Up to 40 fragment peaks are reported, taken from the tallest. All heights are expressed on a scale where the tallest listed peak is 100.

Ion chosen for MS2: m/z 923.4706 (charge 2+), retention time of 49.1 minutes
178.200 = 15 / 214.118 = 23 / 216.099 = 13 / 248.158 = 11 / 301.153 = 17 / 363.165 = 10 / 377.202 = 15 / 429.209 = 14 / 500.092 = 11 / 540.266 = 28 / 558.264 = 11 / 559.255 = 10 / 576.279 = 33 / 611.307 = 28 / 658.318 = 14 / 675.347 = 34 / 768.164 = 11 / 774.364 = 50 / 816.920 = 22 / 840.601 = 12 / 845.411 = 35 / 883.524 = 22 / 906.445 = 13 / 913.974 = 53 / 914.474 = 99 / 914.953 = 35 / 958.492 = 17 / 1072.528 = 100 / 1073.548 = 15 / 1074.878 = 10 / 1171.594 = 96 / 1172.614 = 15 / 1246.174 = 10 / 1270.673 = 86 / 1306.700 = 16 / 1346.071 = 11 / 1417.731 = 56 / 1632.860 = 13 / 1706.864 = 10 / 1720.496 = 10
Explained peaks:
  248.158 y2
  377.202 y3
  540.266 y4
  611.307 y5
  774.364 y6
  845.411 y7
  958.492 y8
  1072.528 y9
  1171.594 y10
  1270.673 y11
  1417.731 y12
  816.920 y14++
  214.118 b2
  301.153 b3
  429.209 b4
  576.279 b5
  675.347 b6
  1306.700 b12
  558.264 b5-H2O
  559.255 b5-NH3
  658.318 b6-NH3
  914.474 p-H2O++
  914.953 p-NH3++
  216.099 internal-SQ
  363.165 internal-SQF
Ranking:
* VNSQFVVNLAYAYETK, probability 99%
Mass error: -2.3 ppm; Residues the ladder does not order: V1-N2, T15-K16

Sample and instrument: Tandem mass spectra were obtained by HCD. The peptides are synthetic standards.